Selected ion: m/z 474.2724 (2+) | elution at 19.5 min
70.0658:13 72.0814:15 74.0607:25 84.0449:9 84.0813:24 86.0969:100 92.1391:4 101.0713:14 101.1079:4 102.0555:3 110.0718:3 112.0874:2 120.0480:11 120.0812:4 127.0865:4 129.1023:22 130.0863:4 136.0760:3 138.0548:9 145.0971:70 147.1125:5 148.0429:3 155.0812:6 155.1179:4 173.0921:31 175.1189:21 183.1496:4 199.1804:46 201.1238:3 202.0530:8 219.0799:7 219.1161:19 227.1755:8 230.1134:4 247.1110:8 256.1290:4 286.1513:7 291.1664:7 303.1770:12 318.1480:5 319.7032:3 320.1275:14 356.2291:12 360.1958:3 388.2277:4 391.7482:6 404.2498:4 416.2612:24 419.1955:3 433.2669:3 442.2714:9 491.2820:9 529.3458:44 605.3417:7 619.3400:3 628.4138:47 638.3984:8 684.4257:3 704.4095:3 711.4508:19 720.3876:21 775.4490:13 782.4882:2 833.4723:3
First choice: TAM[Oxidation]VLIQR
Reliability: 99%
Mods: oxidation on M3
Formula: C40H74N12O12S
Theoretical neutral mass: 946.5270 Da
Bonds covered: 6 of 7
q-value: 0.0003
Protein: Aluminum resistance family protein (Cthe_0794, A3DDK0)
Organism: Acetivibrio thermocellus
Precursor neutral mass: 946.530 Da
Stretches of unproven order: T1-A2
Matched peaks: imm. V (72.08) | a1 (74.06) | imm. Q-NH3 (84.04) | imm. L/I (86.10) | imm. Q (101.07) | imm. R-NH3 (112.09) | a2 (145.10) | b2-H2O (155.08) | b2 (173.09) | y1 (175.12) | AM[Oxidation] internal (219.08) | M[Oxidation]V-CO internal (219.12) | M[Oxidation]V internal (247.11) | b3-CH4SO (256.13) | y2-NH3 (286.15) | y2 (303.18) | AM[Oxidation]V internal (318.15) | b3 (320.13) | y6-CH4SO++ (356.23) | M[Oxidation]VL internal (360.20) | y6++ (388.23) | y3 (416.26) | b4 (419.20) | prec-CH4SO++ (442.27) | y4 (529.35) | y5 (628.41) | y6-CH4SO (711.45) | y6 (775.45) | y7-CH4SO (782.49)
Probably co-isolated: LITQSLGSK (2+, m/z 473.78): y1 (147.11) | b2 (227.18) | y3 (291.17) | y4 (404.25) | y5 (491.28) | y6 (619.34) | y7 (720.39) | y8 (833.47)

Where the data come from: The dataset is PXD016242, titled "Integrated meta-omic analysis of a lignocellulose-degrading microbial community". Sample details: organism: SEM1b microbial consortium (Ruminiclostridium thermocellum, Coprothermobacter proteolyticus, Methanothermobacter thermautotrophicus and others); material: cells from culture; medium: spruce cellulose medium; time: 23 h. The protease here was trypsin. Data were collected with HCD fragmentation on Q Exactive.